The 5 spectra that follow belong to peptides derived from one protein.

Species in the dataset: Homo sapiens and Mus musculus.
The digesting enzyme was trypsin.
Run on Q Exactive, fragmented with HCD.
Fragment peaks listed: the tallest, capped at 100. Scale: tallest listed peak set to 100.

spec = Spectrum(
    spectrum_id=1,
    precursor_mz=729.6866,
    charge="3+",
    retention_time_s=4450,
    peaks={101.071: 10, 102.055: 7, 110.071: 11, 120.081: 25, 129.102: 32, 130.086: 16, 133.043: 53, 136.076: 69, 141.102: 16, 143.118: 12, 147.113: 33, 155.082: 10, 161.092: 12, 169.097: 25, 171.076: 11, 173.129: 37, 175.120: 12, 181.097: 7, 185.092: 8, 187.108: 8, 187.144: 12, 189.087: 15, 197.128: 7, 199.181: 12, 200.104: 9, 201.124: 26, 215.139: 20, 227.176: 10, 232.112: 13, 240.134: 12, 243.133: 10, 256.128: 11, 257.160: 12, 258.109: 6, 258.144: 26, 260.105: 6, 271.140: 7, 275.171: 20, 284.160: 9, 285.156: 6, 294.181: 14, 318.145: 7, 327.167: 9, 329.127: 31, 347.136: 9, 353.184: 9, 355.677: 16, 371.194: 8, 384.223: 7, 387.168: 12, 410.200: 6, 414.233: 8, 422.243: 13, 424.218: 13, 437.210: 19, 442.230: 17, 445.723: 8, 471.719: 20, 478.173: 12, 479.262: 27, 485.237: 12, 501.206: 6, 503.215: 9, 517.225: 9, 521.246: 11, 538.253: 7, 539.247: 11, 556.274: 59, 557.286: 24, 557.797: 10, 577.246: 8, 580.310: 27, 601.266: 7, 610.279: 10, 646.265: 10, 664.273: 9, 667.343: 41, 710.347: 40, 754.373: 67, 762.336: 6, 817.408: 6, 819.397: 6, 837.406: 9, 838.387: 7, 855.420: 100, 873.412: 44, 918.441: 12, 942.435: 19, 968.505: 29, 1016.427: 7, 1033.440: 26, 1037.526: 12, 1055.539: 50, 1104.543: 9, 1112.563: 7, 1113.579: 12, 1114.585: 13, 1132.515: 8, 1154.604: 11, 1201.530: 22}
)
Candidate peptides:
  APSSVNPGYC[Carbamidomethyl]VSLTSSTGFQK, strong
  PASSVNPGYC[Carbamidomethyl]VSLTSSTGFQK, very weak
Two adjacent residues could be the other way round.
Peak assignments for the first candidate: 101.07 [immonium Q]; 120.08 [immonium F]; 129.10 [y1-H2O]; 130.09 [y1-NH3]; 133.04 [immonium C(cam)]; 136.08 [immonium Y]; 141.10 [a2]; 147.11 [y1]; 155.08 [int. PG]; 161.09 [int. TS-CO]; 169.10 [b2]; 171.08 [int. TS-H2O]; 173.13 [int. SL-CO]; 185.09 [int. PS]; 187.11 [int. SV]; 187.14 [int. LT-CO]; 189.09 [int. TS]; 197.13 [int. LT-H2O]; 201.12 [int. SL]; 215.14 [int. LT]; 232.11 [int. C[Carbamidomethyl]V-CO]; 240.13 [y4++]; 256.13 [b3]; 257.16 [y2-H2O]; 258.14 [y2-NH3]; 260.11 [int. C[Carbamidomethyl]V]; 275.17 [y2]; 318.15 [int. PGY]; 329.13 [int. C[Carbamidomethyl]VS-H2O]; 347.14 [int. C[Carbamidomethyl]VS]; 371.19 [int. PSSV]; 414.23 [a5]; 422.24 [y3]; 424.22 [b5-H2O]; 442.23 [b5]; 478.17 [int. PGYC[Carbamidomethyl]]; 479.26 [y4]; 485.24 [int. PSSVN]; 539.25 [b6-NH3]; 556.27 [b6]; 577.25 [int. PGYC[Carbamidomethyl]V]; 580.31 [y5]; 664.27 [int. PGYC[Carbamidomethyl]VS]; 667.34 [y6]; 710.35 [b8]; 754.37 [y7]; 837.41 [y8-H2O]; 855.42 [y8]; 873.41 [b9]; 968.51 [y9]; 1033.44 [b10]; 1037.53 [y10-H2O]; 1055.54 [y10]; 1132.52 [b11]; 1154.60 [y11]; 1201.53 [b12-H2O]

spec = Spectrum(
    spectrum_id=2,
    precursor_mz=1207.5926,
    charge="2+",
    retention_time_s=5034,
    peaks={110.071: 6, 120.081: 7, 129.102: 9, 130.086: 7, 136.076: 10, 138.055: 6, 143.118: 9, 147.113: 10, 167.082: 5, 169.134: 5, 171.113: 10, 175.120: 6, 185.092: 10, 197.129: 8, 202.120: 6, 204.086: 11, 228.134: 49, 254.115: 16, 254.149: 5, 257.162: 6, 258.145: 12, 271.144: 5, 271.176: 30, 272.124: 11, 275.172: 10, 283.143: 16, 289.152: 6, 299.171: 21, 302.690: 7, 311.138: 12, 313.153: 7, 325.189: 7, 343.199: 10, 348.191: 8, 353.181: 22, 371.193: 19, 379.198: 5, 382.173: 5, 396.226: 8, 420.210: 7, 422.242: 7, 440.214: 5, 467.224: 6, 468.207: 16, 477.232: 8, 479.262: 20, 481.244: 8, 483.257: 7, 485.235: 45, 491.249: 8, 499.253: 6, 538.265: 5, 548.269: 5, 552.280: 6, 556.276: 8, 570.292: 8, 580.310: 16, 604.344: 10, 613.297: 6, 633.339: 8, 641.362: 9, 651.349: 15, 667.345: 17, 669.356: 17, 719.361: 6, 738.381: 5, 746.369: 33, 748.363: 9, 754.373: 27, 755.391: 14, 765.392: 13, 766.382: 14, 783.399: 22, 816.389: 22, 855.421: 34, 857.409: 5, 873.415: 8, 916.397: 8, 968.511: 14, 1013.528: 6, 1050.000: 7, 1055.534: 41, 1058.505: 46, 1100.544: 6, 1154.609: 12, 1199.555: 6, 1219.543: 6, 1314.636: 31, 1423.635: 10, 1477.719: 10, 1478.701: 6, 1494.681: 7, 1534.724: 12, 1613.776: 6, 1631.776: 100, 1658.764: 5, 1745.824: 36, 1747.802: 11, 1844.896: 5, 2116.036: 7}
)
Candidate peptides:
  GIGAPSSVNPGYC[Carbamidomethyl]VSLTSSTGFQK, very strong
Peak assignments: 120.08 [immonium F]; 129.10 [y1-H2O]; 130.09 [y1-NH3]; 136.08 [immonium Y]; 143.12 [a2]; 147.11 [y1]; 167.08 [int. PS-H2O]; 171.11 [b2]; 185.09 [int. PS]; 228.13 [b3]; 254.12 [int. PSS-H2O]; 257.16 [y2-H2O]; 258.15 [y2-NH3]; 271.18 [a4]; 272.12 [int. PSS]; 275.17 [y2]; 299.17 [b4]; 313.15 [int. GAPS]; 371.19 [int. PSSV]; 396.23 [b5]; 422.24 [y3]; 479.26 [y4]; 483.26 [b6]; 485.24 [int. PSSVN]; 552.28 [b7-H2O]; 570.29 [b7]; 580.31 [y5]; 641.36 [a8]; 651.35 [b8-H2O]; 667.35 [y6]; 669.36 [b8]; 754.37 [y7]; 765.39 [b9-H2O]; 766.38 [b9-NH3]; 783.40 [b9]; 816.39 [y15++]; 855.42 [y8]; 873.42 [y16++]; 968.51 [y9]; 1050.00 [y20-NH3++]; 1055.53 [y10]; 1058.51 [y20++]; 1100.54 [b12]; 1154.61 [y11]; 1314.64 [y12]; 1477.72 [y13]; 1534.72 [y14]; 1613.78 [y15-H2O]; 1631.78 [y15]; 1745.82 [y16]; 1844.90 [y17]

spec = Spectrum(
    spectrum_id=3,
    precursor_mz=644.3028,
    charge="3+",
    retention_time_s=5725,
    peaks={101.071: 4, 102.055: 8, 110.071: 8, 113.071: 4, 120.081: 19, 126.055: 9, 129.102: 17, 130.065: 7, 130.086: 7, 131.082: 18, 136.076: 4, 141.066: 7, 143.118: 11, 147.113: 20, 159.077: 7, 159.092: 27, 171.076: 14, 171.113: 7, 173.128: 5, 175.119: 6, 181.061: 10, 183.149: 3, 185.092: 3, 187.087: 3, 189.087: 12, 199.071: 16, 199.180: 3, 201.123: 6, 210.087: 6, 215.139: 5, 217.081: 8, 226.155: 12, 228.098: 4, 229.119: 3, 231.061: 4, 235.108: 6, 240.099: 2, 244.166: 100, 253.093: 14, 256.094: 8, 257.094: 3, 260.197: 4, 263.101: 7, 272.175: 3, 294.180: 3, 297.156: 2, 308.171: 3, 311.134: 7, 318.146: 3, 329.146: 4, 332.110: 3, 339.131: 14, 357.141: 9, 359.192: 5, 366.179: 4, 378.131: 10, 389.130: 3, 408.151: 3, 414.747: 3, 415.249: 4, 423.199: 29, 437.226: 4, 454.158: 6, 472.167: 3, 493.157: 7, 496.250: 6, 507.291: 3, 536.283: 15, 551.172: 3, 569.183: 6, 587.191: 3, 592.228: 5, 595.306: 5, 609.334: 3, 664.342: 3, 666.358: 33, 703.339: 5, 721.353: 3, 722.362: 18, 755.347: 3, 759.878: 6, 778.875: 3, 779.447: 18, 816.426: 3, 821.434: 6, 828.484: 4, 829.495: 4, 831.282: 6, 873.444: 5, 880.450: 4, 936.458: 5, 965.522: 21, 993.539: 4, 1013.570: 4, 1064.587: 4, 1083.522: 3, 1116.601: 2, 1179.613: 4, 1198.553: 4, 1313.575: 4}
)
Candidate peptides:
  ESGTDDFN[Deamidated]VWIGLHDPK, very strong
Peak assignments: 102.06 [a1]; 110.07 [immonium H]; 120.08 [immonium F]; 129.10 [y1-H2O]; 130.09 [y1-NH3]; 131.08 [int. GT-CO]; 141.07 [int. GT-H2O]; 143.12 [int. IG-CO]; 147.11 [y1]; 159.08 [int. GT]; 159.09 [immonium W]; 171.11 [int. IG]; 189.09 [a2]; 199.07 [b2-H2O]; 217.08 [b2]; 226.16 [y2-H2O]; 231.06 [int. DD]; 235.11 [int. DF-CO]; 244.17 [y2]; 253.09 [int. HD]; 256.09 [b3-H2O]; 263.10 [int. DF]; 308.17 [int. GLH]; 332.11 [int. TDD]; 357.14 [b4-H2O]; 359.19 [y3]; 366.18 [int. LHD]; 378.13 [int. DDF]; 389.13 [int. GTDD]; 423.20 [int. GLHD]; 472.17 [b5-H2O]; 493.16 [int. DDFN[Deamidated]]; 496.25 [y4]; 587.19 [b6-H2O]; 609.33 [y5]; 666.36 [y6]; 721.35 [y12++]; 778.88 [y13++]; 779.45 [y7]; 965.52 [y8]; 1064.59 [y9]; 1179.61 [y10]

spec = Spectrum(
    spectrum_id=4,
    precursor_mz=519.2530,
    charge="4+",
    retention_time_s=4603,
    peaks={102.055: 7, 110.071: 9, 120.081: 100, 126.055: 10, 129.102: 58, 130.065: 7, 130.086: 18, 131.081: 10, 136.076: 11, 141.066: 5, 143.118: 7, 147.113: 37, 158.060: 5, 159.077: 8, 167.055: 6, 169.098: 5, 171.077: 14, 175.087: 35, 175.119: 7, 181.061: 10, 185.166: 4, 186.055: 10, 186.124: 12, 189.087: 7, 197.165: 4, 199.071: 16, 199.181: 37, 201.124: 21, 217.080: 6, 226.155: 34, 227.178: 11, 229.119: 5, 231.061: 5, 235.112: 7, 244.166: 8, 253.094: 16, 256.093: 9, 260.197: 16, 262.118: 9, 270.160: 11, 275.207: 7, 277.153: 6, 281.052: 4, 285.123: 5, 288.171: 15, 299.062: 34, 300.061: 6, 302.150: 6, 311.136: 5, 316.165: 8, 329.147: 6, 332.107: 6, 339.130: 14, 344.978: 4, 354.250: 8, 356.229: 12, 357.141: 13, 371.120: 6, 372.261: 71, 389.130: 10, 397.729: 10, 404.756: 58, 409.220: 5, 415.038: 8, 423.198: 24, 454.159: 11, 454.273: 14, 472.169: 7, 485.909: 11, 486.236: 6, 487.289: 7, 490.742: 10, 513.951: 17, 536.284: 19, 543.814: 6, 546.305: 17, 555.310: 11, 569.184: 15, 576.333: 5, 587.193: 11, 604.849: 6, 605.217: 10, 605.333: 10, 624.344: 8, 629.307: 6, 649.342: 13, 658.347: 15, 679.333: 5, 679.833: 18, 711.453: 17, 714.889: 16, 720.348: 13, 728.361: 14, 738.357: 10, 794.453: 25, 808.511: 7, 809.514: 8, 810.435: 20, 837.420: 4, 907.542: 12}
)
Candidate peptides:
  ESGTDDFNVW[Oxidation]IGLHDPKK, strong
Peak assignments: 102.06 [a1]; 110.07 [immonium H]; 120.08 [immonium F]; 129.10 [y1-H2O]; 130.09 [y1-NH3]; 147.11 [y1]; 189.09 [a2]; 199.07 [b2-H2O]; 217.08 [b2]; 256.09 [b3-H2O]; 275.21 [y2]; 332.11 [int. TDD]; 354.25 [y3-H2O]; 357.14 [b4-H2O]; 372.26 [y3]; 389.13 [int. GTDD]; 397.73 [y7++]; 423.20 [int. GLHD]; 454.27 [y8++]; 472.17 [b5-H2O]; 487.29 [y4]; 546.31 [y9-H2O++]; 555.31 [y9++]; 587.19 [b6-H2O]; 604.85 [y10++]; 605.22 [b6]; 624.34 [y5]; 794.45 [y7]; 907.54 [y8]

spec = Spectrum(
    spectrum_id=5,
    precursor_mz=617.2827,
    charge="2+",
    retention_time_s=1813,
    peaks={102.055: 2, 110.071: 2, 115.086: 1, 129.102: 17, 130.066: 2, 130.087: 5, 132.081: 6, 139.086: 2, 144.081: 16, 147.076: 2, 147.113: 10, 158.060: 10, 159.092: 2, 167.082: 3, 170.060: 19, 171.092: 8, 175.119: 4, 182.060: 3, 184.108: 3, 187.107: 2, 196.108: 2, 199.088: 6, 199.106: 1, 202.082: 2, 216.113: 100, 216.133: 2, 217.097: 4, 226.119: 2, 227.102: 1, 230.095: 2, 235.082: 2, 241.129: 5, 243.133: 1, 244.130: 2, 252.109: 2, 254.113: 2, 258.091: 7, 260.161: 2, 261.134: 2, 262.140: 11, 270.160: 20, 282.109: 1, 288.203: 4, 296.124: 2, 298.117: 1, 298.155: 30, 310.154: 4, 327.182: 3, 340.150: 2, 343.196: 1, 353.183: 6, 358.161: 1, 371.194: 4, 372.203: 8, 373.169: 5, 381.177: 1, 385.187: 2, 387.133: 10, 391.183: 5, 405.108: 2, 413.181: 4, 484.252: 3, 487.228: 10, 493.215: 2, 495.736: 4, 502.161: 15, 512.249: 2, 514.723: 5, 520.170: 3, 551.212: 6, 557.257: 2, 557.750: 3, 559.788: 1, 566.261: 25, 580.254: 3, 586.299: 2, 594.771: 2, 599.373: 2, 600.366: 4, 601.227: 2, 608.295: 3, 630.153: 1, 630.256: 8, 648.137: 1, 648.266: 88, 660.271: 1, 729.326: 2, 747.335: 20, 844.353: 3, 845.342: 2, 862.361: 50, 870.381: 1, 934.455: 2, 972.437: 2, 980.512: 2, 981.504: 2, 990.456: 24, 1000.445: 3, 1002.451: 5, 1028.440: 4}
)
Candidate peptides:
  [Carbamidomethyl]-WKDVPC[Carbamidomethyl]EDK, strong
Peak assignments: 102.06 [immonium E]; 129.10 [y1-H2O]; 130.09 [y1-NH3]; 147.11 [y1]; 159.09 [immonium W]; 216.11 [a1]; 230.10 [int. PC[Carbamidomethyl]-CO]; 244.13 [y2-H2O]; 258.09 [int. PC[Carbamidomethyl]]; 262.14 [y2]; 343.20 [int. KDV]; 372.20 [b2]; 373.17 [y3-H2O]; 387.13 [int. PC[Carbamidomethyl]E]; 391.18 [y3]; 405.11 [int. C[Carbamidomethyl]ED]; 487.23 [b3]; 495.74 [y8++]; 502.16 [int. PC[Carbamidomethyl]ED]; 551.21 [y4]; 586.30 [b4]; 630.26 [y5-H2O]; 648.27 [y5]; 729.33 [y6-H2O]; 747.34 [y6]; 844.35 [y7-H2O]; 845.34 [y7-NH3]; 862.36 [y7]; 990.46 [y8]

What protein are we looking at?
Lithostathine-1-alpha (REG1A, P05451, Homo sapiens).

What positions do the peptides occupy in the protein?
ESGTDDFNVWIGLHDPK (90-106), ESGTDDFNVWIGLHDPKK (90-107), GIGAPSSVNPGYCVSLTSSTGFQK (125-148), APSSVNPGYCVSLTSSTGFQK (128-148), WKDVPCEDK (149-157).

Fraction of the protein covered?
Coverage by residue: 51 of 166 (31%).